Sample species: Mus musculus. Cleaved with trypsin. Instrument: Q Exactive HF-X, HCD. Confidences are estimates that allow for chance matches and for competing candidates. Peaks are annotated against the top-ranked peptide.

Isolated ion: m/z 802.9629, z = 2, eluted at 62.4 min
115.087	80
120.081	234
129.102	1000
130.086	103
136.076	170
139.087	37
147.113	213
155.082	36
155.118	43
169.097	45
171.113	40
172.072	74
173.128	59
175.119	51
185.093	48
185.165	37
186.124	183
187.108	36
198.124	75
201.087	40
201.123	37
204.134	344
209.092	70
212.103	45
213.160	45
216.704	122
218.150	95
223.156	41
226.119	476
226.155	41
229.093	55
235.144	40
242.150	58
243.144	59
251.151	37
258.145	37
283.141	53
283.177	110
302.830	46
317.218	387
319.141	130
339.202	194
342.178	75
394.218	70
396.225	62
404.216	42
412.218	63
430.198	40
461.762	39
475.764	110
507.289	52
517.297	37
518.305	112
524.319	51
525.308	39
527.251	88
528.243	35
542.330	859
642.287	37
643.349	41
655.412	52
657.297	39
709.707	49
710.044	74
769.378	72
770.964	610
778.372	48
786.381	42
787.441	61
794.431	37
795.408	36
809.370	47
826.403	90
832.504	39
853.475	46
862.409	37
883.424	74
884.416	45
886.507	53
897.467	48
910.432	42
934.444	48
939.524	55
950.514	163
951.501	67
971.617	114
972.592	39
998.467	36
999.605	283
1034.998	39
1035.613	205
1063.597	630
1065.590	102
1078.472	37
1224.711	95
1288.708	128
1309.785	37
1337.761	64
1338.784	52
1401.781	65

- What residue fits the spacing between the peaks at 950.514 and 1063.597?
  With a residue mass of 113.084, leucine or isoleucine (L/I) matches the gap of 113.083.

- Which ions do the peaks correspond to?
  * 147.11 = y1
* 204.13 = y2
* 317.22 = y3
* 542.33 = y5
* 655.41 = y6
* 213.16 = b2
* 950.51 = b8
* 475.76 = b8 2+
* 1063.60 = b9
* 1288.71 = b11
* 1401.78 = b12
* 129.10 = y1-H2O
* 130.09 = y1-NH3
* 186.12 = y2-H2O
* 187.11 = y2-NH3
* 525.31 = y5-NH3
* 999.61 = b9-CH4SO
* 1224.71 = b11-CH4SO
* 185.17 = a2
* 770.96 = prec-CH4SO 2+
* 339.20 = internal IPQ
* 396.23 = internal PQLG
* 136.08 = imm(Y)

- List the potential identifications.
  VLSRALM[+15.9949]YIPQLGK (prob. 0.99)